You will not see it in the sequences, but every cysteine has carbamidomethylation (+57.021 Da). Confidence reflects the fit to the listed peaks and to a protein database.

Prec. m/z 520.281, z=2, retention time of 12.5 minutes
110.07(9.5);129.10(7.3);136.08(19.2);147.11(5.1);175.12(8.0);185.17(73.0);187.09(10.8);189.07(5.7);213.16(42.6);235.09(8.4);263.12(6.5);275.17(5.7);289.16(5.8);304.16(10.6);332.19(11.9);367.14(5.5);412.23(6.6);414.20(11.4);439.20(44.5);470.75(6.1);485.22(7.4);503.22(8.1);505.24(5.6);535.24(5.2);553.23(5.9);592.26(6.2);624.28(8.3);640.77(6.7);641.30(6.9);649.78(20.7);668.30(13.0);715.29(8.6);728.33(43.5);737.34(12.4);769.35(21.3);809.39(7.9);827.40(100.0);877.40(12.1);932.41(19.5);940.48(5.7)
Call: VIVSNDHAGK
Confidence: secure
Lower-ranked matches: nothing close
Modified residues: none; Bond coverage: 7 of 9; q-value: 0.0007; Protein's organism: Homo sapiens; Observed mass: 1038.547 Da; Termini: one end was not made by the enzyme; Residues whose order the peaks leave open: N5-D6, A8-G9
Assigned peaks:
m/z 827.40: y8
m/z 185.17: a2
m/z 728.33: y7
m/z 213.16: b2
m/z 414.20: y8^2+
m/z 110.07: Imm-H
m/z 624.28: y6-17
m/z 809.39: y8-18
m/z 129.10: y1-18
m/z 641.30: y6
m/z 412.23: y4
m/z 470.75: y9^2+
m/z 275.17: y3
m/z 940.48: y9
m/z 367.14: NDH internal
m/z 147.11: y1

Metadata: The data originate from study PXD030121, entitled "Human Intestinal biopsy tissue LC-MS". The sample originates from Homo sapiens. Sample conditions: material: colon biopsy tissue; clinical group: severe ulcerative colitis; treatment: none (no infliximab history). The protease used was trypsin. Instrument: Orbitrap Exploris 480; fragmentation: HCD.